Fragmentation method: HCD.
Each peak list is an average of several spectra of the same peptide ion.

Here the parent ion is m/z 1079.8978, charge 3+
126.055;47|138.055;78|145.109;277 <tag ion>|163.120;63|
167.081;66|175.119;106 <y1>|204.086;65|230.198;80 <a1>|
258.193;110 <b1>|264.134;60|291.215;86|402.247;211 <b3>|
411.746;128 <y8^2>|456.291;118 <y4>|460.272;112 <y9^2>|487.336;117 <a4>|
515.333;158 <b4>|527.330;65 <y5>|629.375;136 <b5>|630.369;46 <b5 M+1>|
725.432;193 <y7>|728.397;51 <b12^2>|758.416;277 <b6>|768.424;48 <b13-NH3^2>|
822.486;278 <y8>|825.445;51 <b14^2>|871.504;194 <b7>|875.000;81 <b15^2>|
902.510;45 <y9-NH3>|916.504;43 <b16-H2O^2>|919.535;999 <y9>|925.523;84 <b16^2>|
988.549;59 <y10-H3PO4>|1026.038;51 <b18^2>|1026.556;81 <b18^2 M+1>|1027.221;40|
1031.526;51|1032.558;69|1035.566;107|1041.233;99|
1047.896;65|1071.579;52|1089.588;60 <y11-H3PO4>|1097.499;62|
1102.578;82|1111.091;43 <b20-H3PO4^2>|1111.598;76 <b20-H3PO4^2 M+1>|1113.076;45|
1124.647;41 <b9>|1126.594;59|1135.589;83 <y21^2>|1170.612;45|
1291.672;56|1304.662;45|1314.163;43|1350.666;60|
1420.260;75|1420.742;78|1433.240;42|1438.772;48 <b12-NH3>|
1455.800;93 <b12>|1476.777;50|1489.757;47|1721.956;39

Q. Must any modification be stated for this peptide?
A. Reportable modification: yes; an iTRAQ 4-plex tag on the N-terminus and phosphorylation on S20.

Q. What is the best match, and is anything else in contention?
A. (itraq4)-LSGINEIPRPFSPPVTSNTS(ph)PPPTAPLAR - 0.98

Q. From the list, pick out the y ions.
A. y1, y4, y5, y7, y8, y9 and y21.

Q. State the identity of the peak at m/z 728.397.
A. The peak at m/z 728.397 is the ion b12^2, which here means the first 12 residues (LSGINEIPRPFS), charge 2+.

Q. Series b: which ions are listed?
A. b1, b3, b4, b5, b6, b7, b9, b12, b14, b15, b16 and b18.

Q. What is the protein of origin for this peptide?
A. F-BAR domain only protein 2 (Fcho2, Q3UQN2), residues 476 to 504.